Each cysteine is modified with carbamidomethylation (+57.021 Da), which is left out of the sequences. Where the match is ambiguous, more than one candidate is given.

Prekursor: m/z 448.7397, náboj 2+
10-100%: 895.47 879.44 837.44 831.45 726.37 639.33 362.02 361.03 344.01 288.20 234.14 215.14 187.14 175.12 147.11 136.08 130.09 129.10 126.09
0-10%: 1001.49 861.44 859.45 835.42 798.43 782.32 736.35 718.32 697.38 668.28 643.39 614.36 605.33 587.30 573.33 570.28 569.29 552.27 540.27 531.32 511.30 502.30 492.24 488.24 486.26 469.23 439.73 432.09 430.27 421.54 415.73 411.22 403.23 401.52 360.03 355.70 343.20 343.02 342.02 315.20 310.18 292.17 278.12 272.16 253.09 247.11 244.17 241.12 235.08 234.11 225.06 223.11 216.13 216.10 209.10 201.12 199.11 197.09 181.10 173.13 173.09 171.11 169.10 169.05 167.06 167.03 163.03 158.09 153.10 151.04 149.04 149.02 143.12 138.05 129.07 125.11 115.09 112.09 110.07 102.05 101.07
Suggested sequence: [Acetyl]-KSVETYK
Assignment confidence: good, 90%
Modified residues: acetylation on the N-terminus | Theoretical neutral mass: 895.4651 Da | Precursor mass error: -0.3 ppm | Share of listed intensity explained: 25% | Order not shown by the fragments: none
Fragment annotation: y(6)+ = 726.37 | y(1)+ = 147.11 | y(1)-H2O+ = 129.10 | imm. Y = 136.08 | y(1)-NH3+ = 130.09 | y(5)+ = 639.33 | b(5)-NH3+ = 570.28 | prec-H2O++ = 439.73 | b(1)+ = 171.11 | y(2)+ = 310.18 | y(3)+ = 411.22 | y(4)+ = 540.27 | b(4)-NH3+ = 469.23 | a(1)+ = 143.12 | imm. E = 102.05 | b(5)+ = 587.30 | b(5)-H2O+ = 569.29 | y(2)-H2O+ = 292.17 | b(4)+ = 486.26 | b(2)-NH3+ = 241.12

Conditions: The sample was sourced from Nicotiana benthamiana. Conditions of this sample: material: leaf nuclear fractions and isolated Cajal bodies; extract: fluorescence-activated sorted nuclei and particles, crosslink reversed; method: label-free, Orbitrap Exploris 480, top20 HCD; pooled peak list. The digestion used trypsin. Processing: isotope clusters collapsed and converted to charge 1; other peaks left as measured.